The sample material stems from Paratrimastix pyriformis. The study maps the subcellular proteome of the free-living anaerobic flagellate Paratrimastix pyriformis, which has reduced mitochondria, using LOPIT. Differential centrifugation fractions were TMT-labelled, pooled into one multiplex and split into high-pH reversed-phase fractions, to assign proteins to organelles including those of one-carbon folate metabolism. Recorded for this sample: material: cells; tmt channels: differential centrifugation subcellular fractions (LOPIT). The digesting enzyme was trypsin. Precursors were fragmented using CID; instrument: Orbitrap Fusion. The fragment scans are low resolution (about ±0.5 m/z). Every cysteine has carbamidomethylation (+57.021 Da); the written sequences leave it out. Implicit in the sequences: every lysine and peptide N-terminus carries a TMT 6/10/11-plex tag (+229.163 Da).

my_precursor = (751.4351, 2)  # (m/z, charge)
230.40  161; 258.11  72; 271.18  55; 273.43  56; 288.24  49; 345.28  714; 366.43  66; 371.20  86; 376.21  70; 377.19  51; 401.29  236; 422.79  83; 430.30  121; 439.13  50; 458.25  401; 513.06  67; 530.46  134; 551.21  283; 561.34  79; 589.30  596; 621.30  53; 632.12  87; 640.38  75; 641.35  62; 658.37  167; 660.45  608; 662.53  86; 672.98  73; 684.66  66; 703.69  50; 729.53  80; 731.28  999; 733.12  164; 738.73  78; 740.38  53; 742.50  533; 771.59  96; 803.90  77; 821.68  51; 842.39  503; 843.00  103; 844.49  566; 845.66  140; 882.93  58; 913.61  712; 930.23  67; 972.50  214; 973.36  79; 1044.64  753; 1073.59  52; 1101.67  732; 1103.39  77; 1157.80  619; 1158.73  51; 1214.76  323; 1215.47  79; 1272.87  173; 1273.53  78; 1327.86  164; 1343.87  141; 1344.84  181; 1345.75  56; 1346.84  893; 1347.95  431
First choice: DLMAALQELLR
Conf.: firm, 99%
Mods: only the fixed ones
Formula: C63[13C]4H117N16[15N]O19S
Share of listed intensity explained: 69%
Bond coverage: 10 of 10
Source protein: Non-SMC condensin II complex subunit D3 L homeolog (PAPYR_733, A0ABQ8V0W3)
Residues whose order the peaks leave open: none
Fragment matches: 271.18 [y2-NH3]; 288.24 [y2]; 345.28 [b1]; 401.29 [y3]; 430.30 [a2]; 458.25 [b2]; 530.46 [y4]; 561.34 [a3]; 589.30 [b3]; 640.38 [y5-H2O]; 658.37 [y5]; 660.45 [b4]; 731.28 [b5]; 742.50 [prec-H2O++]; 771.59 [y6]; 842.39 [y7]; 844.49 [b6]; 845.66 [b6 isotope]; 913.61 [y8]; 972.50 [b7]; 973.36 [b7 isotope]; 1044.64 [y9]; 1073.59 [a8]; 1101.67 [b8]; 1157.80 [y10]; 1158.73 [y10 isotope]; 1214.76 [b9]; 1327.86 [b10]